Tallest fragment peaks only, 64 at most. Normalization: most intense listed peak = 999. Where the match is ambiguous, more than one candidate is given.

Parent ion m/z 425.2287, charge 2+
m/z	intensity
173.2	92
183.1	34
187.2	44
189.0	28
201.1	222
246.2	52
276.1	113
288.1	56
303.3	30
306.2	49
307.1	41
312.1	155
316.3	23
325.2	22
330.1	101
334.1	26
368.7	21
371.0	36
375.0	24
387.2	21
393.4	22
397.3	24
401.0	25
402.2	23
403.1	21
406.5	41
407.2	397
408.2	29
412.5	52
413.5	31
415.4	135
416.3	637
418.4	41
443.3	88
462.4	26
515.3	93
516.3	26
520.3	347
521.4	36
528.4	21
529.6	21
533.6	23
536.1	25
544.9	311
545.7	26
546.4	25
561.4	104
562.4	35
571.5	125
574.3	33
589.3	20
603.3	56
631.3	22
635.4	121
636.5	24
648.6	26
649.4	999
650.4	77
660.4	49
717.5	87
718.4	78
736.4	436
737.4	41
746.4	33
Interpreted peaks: 649.4 y5, 416.3 precursor-H2O++, 736.4 y6, 407.2 y3, 520.3 y4, 201.1 b2, 312.1 b3-H2O, 276.1 y2, 330.1 b3, 173.2 a2, 443.3 b4, 650.4 y5 iso1, 737.4 y6 iso1, 521.4 y4 iso1, 183.1 b2-H2O, 574.3 b5, 408.2 y3 iso1, 631.3 y5-H2O
Matches:
1. ISEIMTR, 99%
Mods: none | Calculated mass: 848.4426 Da | Matched intensity: 63% | Stretches of unproven order: T6-R7

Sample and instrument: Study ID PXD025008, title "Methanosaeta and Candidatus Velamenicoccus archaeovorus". Sample conditions: run type: fraction series; organism: Methanosaeta and Candidatus Velamenicoccus archaeovorus (enrichment culture); material: cells; medium: methanogenic medium with limonene as carbon source; fraction: gel slice 10. The sample was digested using trypsin. Instrument: LTQ Orbitrap Velos, CID. Fragment tolerance: 0.5 m/z.